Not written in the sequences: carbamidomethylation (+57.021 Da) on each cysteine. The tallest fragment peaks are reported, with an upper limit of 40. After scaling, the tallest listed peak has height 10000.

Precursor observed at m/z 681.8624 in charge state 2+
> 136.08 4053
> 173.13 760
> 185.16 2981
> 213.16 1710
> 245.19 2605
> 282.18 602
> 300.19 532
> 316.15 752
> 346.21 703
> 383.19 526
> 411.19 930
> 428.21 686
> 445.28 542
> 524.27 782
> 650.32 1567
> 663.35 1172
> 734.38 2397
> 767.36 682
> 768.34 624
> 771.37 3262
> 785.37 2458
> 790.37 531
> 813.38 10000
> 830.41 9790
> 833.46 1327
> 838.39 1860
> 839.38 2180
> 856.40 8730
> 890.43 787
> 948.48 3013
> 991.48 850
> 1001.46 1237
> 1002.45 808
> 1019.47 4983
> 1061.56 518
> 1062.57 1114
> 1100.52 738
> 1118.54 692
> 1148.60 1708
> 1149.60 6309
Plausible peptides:
1. QEAVLEDAYVLL - 45%
2. QEAVIEDAYVLL - 45%
The sequence fits with Ile and with Leu.
Precursor neutral mass: 1361.710 Da
Identified fragments (first sequence):
mz,ion
136.08,immonium Y
245.19,y2
411.19,b4-NH3
428.21,b4
524.27,b5-NH3
767.36,b7-H2O
768.34,b7-NH3
785.37,b7
838.39,b8-H2O
839.38,b8-NH3
856.40,b8
991.48,a9
1001.46,b9-H2O
1002.45,b9-NH3
1019.47,b9
1100.52,b10-H2O
1118.54,b10

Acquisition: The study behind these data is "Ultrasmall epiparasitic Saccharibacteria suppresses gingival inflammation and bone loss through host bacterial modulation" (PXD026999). The biological source of the sample is Schaalia odontolytica. Experimental condition: material: cell wall; medium: brain heart infusion (BHI) broth; time: 24 h growth; extract: mutanolysin-released cell wall proteins. Cleavage enzyme: trypsin. Source instrument: Orbitrap Fusion.